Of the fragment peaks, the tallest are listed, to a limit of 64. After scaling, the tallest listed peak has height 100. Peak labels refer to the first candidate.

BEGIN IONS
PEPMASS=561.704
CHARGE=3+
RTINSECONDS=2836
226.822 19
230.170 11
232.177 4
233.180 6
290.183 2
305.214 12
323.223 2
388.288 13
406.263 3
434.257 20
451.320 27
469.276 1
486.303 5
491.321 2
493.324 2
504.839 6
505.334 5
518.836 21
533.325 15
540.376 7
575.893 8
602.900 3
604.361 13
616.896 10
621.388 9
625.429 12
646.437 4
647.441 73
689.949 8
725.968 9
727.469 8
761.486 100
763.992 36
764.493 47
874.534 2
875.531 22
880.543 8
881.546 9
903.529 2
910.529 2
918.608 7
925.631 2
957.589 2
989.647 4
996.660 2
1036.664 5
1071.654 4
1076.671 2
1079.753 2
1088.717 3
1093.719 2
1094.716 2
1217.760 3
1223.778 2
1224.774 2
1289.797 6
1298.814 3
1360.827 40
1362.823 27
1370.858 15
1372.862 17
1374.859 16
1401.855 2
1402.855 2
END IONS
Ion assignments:
* 451.320 = y1
* 647.441 = y3
* 1079.753 = y4
* 540.376 = y4²⁺
* 575.893 = y5²⁺
* 625.429 = y6²⁺
* 434.257 = b1
* 533.325 = b2
* 604.361 = b3
* 1036.664 = b4
* 518.836 = b4²⁺
* 616.896 = b6²⁺
* 406.263 = a1
* 505.334 = a2
* 305.214 = whole tag
Best hit: (+304.21)-EVAK(+304.21)PVK(+304.21)
ID confidence: high
Molecular formula: C59[13C]21H138N12[15N]6O19; Monoisotopic mass: 1682.0912 Da; Intensity explained: 31%; Protein match: Protein-tyrosine phosphatase 2 (Bd1204, Q6MNP0); Protein's organism: Bdellovibrio bacteriovorus; Observed mass: 1682.090 Da; Residues the ladder does not order: P5-V6

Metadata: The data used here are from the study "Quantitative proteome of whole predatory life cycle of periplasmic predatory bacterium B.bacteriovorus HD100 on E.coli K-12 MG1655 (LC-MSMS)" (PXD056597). The material is from Bdellovibrio bacteriovorus HD100. Sample conditions: strain: HD100 and K-12 MG1655; material: cell pellet; genotype: wild type; medium: Ca/HEPES buffer. Enzyme: trypsin. Acquisition was done on Orbitrap Fusion Lumos.